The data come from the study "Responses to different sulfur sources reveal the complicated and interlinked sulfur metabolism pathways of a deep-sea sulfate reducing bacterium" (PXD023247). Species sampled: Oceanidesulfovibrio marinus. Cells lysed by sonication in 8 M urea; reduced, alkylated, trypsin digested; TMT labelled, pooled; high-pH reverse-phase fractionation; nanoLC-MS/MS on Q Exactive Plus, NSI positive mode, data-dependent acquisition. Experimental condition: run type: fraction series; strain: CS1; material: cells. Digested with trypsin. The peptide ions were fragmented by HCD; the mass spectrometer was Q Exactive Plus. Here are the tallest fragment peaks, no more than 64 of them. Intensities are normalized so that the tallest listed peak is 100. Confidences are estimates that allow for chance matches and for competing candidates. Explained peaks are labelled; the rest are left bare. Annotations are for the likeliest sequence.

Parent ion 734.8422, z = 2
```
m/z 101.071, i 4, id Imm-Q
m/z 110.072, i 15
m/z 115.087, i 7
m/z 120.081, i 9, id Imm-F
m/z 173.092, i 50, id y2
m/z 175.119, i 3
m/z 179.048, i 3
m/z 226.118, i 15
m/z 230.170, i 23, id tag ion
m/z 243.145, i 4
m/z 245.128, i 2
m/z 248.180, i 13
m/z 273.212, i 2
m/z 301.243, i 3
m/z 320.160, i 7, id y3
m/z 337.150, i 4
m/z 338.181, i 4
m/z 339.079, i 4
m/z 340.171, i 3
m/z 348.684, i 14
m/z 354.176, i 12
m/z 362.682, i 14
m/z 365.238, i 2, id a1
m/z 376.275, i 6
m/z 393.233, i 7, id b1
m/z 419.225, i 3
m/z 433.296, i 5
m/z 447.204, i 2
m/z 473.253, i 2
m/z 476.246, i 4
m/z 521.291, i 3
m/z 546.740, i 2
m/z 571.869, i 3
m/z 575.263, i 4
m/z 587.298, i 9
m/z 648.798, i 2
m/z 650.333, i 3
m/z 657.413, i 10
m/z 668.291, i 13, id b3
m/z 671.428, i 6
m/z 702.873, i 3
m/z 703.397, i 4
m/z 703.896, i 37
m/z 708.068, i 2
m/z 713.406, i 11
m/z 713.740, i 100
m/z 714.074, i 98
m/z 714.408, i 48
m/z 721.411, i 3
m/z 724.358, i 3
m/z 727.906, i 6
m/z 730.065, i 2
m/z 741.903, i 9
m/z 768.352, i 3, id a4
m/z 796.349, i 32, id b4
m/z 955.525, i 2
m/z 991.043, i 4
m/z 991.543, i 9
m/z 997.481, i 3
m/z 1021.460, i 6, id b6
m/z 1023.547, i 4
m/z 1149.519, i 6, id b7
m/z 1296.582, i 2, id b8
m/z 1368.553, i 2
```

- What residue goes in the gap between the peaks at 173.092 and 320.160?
  Observed difference: 147.068. Matching residue: phenylalanine (F). Residue mass: 147.068.

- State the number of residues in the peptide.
  Residues: 10.

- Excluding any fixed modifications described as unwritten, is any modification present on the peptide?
  Yes, specifically a TMT 6/10/11-plex tag on the N-terminus and carbamidomethylation on C2.

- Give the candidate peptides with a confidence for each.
  [+229.1629]-YC[+57.0215]DQPQQFPG
ID confidence: high

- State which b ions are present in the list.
  b1, b3, b4, b6, b7 and b8.